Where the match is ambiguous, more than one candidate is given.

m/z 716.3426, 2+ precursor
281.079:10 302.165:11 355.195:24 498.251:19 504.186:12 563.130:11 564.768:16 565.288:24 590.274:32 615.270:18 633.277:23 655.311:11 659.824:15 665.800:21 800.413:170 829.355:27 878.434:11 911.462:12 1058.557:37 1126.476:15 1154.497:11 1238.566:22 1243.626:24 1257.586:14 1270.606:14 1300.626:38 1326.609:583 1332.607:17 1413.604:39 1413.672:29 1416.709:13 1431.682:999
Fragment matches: y6 at 590.274 | y8 at 800.413 | y12 at 1243.626 | y13 at 1300.626 | b5 at 504.186 | precursor at 1431.682
Possible peptides: {"MGGEEKPIGAGEEK": 0.90}
Mods: none | Precursor error: -0.3 ppm | Protein's organism: Homo sapiens | Order not fixed by the main ion series: G3-E5, P7-I8, G9-K14

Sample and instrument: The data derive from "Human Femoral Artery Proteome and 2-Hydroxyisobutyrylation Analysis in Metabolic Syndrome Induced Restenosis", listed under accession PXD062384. Origin (species): Homo sapiens. The enzyme used for digestion was trypsin. For these measurements the instrument was timsTOF Pro. The software merged each recognised isotope cluster into one peak at charge 1.